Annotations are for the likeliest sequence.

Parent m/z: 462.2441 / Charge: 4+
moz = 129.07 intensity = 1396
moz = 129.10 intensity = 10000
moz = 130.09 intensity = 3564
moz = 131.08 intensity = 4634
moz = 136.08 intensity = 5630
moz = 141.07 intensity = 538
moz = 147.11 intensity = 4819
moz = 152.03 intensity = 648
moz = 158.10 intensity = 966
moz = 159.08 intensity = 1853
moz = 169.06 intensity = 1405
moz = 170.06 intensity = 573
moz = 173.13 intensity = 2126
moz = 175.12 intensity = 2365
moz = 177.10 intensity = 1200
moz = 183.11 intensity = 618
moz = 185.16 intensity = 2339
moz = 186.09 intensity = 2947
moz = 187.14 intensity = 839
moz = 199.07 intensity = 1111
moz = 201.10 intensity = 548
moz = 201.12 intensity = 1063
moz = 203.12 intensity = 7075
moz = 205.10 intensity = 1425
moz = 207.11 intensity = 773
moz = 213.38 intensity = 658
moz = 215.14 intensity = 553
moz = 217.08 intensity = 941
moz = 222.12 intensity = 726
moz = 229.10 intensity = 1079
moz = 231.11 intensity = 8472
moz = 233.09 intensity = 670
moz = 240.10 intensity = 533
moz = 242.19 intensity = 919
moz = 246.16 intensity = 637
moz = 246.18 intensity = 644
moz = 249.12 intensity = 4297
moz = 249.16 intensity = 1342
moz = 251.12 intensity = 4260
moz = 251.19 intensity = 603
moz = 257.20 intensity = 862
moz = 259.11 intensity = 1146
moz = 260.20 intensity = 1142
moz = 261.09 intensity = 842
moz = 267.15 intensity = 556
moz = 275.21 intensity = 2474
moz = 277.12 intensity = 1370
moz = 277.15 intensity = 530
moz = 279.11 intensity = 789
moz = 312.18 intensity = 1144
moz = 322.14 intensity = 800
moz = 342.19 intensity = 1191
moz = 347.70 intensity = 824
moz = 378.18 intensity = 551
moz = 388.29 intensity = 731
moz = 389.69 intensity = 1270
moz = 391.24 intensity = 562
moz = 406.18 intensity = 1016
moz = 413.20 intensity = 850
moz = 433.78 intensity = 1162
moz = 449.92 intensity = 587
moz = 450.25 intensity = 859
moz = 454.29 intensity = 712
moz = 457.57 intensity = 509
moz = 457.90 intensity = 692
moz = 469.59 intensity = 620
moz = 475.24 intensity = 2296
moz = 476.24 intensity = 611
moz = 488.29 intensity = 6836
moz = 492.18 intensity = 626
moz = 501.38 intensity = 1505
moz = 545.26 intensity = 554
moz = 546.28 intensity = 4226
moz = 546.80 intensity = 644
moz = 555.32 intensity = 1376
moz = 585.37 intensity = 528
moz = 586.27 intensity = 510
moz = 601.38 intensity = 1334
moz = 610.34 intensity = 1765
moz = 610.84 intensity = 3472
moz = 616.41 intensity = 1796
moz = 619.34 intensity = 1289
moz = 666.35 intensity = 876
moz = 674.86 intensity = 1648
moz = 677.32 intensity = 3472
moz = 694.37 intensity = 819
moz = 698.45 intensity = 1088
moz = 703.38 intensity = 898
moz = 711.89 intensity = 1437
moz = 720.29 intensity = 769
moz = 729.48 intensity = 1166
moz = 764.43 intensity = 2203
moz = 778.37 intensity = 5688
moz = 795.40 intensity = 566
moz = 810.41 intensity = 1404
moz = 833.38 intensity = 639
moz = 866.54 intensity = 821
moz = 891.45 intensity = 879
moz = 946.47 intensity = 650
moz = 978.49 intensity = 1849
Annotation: 147.11 is y1 +K; 275.21 is y2 +K; 388.29 is y3 +L; 501.38 is y4 +L; 251.19 is y4++; 616.41 is y5 +D; 729.48 is y6 +I; 866.54 is y7 +H; 433.78 is y7++; 555.32 is y9++ +NE; 619.34 is y10++ +Q; 711.89 is y12++ +GQ; 277.12 is b2 +EF; 129.10 is y1-H2O; 130.09 is y1-NH3; 257.20 is y2-H2O; 546.80 is y9-NH3++; 610.34 is y10-H2O++; 610.84 is y10-NH3++; 674.86 is y11-NH3++; 703.38 is y12-NH3++; 259.11 is b2-H2O; 406.18 is b3-H2O; 720.29 is b6-NH3; 249.12 is a2
Possible peptides:
#1 EFFGQQNEHIDLLKK (very high, 99%)
Modifications: none
Error: +2.8 ppm
Matched intensity: 30%
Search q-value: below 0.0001
From protein: PhoH-like protein (SAMN05192540_2585, A0A1H4QI40)
Residues: 15-29
Observed mass: 1844.947 Da
Residues whose order the peaks leave open: E1-F2, G4-Q5, N7-E8
Probable co-eluting peptide: FMESITMAYHR/3 at m/z 462.55, with 175.12 is y1; 279.11 is b2; 312.18 is y2; 475.24 is y3; 546.28 is y4; 677.32 is y5; 778.37 is y6; 891.45 is y7; 978.49 is y8

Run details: The sample was obtained from Maribacter sp. MAR_2009_72. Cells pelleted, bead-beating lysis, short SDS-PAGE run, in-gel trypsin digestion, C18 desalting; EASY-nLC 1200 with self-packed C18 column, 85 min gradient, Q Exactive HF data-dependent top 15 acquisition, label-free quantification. Protease for the digest: trypsin. Measured on Q Exactive HF (HCD).